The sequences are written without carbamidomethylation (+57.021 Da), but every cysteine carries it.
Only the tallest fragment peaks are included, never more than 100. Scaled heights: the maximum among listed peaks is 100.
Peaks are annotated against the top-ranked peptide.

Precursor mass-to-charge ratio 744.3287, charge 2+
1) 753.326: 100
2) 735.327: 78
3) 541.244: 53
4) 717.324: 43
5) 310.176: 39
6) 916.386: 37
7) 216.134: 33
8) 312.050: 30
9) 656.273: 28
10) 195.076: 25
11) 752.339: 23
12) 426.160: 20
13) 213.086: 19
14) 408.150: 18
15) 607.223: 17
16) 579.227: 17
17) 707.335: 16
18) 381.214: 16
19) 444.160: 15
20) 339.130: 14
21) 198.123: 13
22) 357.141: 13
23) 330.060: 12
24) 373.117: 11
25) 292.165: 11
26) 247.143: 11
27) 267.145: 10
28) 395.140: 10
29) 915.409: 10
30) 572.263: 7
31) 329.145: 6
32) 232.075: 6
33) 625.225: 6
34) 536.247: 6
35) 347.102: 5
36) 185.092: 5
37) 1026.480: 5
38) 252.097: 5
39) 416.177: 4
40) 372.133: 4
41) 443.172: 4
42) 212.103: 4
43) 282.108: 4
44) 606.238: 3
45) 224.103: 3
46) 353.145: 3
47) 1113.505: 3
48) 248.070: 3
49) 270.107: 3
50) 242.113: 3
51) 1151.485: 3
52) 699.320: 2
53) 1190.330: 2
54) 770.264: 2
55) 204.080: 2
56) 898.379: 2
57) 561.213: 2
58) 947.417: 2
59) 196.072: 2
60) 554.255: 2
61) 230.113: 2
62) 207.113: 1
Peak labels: no assignments
First choice: no confident match
Neutral mass: 1486.643 Da

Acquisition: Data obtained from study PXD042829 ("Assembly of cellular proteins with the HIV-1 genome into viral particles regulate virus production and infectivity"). The sample derives from Homo sapiens. Conditions of this sample: strain: SupT1; material: virion RNA interactome capture eluate (oligo(dT) capture of purified viral particles). The digestion used trypsin. MS used: Q Exactive. Where isotope peaks gave a fragment's charge, it was converted to its singly charged m/z.